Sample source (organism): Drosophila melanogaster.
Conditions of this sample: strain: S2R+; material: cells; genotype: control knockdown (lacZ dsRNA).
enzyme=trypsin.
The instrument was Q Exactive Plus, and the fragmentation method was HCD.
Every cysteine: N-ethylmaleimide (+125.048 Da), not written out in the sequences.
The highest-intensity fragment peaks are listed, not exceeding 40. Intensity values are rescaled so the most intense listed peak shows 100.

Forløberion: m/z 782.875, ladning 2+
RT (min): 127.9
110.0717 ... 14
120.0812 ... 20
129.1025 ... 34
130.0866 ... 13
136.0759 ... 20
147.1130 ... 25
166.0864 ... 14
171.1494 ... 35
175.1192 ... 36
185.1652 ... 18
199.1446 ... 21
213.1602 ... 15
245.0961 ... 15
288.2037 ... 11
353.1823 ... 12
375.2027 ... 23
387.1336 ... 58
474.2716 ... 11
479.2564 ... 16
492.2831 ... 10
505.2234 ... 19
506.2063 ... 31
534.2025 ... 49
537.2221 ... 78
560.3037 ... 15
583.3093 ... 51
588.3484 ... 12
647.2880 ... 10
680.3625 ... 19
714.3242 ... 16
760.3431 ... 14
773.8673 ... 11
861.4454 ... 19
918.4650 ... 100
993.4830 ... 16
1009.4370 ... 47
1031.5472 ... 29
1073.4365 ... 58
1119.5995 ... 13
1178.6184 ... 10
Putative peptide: CSAFIGGTDVAKDR (high)
Mods: only the fixed ones
Molecular formula: C66H105N19O23S
Monoisotopic mass: 1563.7351 Da
Backbone bonds with an ion: 6 of 13
Source protein: RNA helicase (Gem3, Q9V3C4)
Organism: Drosophila melanogaster
Precursor neutral mass: 1563.735 Da
Residues the ladder does not order: C1-A3, G7-D9, V10-D13
Annotation: 175.12 y1, 588.35 y5, 861.45 y8, 918.47 y9, 1031.55 y10, 1178.62 y11, 387.13 b3, 534.20 b4, 647.29 b5, 506.21 a4, 773.87 p-18^2, 375.20 FIGG internal, 120.08 immonium F